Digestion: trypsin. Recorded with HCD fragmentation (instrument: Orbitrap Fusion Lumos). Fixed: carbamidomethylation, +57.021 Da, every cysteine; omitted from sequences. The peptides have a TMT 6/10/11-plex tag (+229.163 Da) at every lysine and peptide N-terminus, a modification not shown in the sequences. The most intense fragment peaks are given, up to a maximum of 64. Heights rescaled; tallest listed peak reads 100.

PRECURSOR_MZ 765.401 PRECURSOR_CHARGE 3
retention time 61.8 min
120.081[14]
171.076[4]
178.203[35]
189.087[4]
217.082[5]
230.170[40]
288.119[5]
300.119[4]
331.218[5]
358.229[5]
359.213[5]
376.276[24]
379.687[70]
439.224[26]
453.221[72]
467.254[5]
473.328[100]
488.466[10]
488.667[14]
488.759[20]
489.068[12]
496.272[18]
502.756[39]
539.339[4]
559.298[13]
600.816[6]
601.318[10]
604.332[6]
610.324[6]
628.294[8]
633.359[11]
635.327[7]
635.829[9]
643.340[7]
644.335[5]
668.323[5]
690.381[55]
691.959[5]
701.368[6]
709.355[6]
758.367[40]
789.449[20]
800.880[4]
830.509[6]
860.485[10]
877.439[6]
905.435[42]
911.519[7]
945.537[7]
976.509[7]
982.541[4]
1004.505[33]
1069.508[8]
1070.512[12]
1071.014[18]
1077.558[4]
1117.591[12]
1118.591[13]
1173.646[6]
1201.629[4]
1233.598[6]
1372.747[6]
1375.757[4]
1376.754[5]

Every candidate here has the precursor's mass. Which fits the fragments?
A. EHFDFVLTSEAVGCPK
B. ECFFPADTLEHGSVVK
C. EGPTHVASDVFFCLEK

Which one? A, EHFDFVLTSEAVGCPK. Matching b and y ions: 17 for A, 2 for B and 2 for C.

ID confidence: 0.99
Ions assigned:
  120.081 imm. F
  171.076 TS-H2O internal
  189.087 TS internal
  217.082 SE internal
  230.170 cleaved tag
  288.119 SEA internal
  331.218 a1
  359.213 b1
  376.276 y1
  379.687 b4^2
  453.221 b5^2
  473.328 y2
  496.272 b2
  502.756 b6^2
  559.298 b7^2
  600.816 b8-H2O^2
  633.359 y3
  643.340 b3
  644.335 b9-H2O^2
  690.381 y4
  758.367 b4
  789.449 y5
  860.485 y6
  877.439 a5
  905.435 b5
  976.509 a6
  1004.505 b6
  1117.591 b7
  1118.591 b7 M+1
  1372.747 y11-NH3